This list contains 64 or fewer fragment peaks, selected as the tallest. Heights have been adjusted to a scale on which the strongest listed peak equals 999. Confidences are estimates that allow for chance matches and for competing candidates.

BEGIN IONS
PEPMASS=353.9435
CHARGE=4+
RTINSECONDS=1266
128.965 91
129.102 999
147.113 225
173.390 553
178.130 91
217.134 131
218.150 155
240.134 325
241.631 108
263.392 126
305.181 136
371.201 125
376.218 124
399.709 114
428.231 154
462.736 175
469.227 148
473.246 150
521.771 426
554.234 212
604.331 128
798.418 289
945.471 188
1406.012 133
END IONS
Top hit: IEKPFGHDLASAK [99%]
Chemical formula: C64H101N17O19
Error: -0.8 ppm
Matched intensity: 65%
Bond coverage: 10 of 12
Protein: Glucose-6-phosphate 1-dehydrogenase (zwf2, A0A0D8FTF9)
Species: Ferrimicrobium acidiphilum
Specificity: one end was not made by the enzyme
Order taken from the database: I1-K3
Interpreted peaks:
129.10  y1-18
147.11  y1
218.15  y2
305.18  y3
371.20  y7(2+)
376.22  y4
399.71  y8(2+)
462.74  b8(2+)
473.25  y9(2+)
521.77  y10(2+)
554.23  int PFGHD
604.33  y6
798.42  y8
945.47  y9

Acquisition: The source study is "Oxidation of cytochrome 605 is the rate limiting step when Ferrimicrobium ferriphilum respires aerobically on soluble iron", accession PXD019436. Sampled organism(s): Ferrimicrobium acidiphilum DSM 19497. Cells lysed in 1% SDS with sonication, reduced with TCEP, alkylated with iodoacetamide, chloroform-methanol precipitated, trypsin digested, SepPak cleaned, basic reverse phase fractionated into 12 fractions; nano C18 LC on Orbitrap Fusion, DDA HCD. Conditions of this sample: run type: fraction series; strain: DSM 19497; material: cells; fraction: basic reverse phase fraction 08. The protease here was trypsin. Spectra were recorded on Orbitrap Fusion using HCD fragmentation.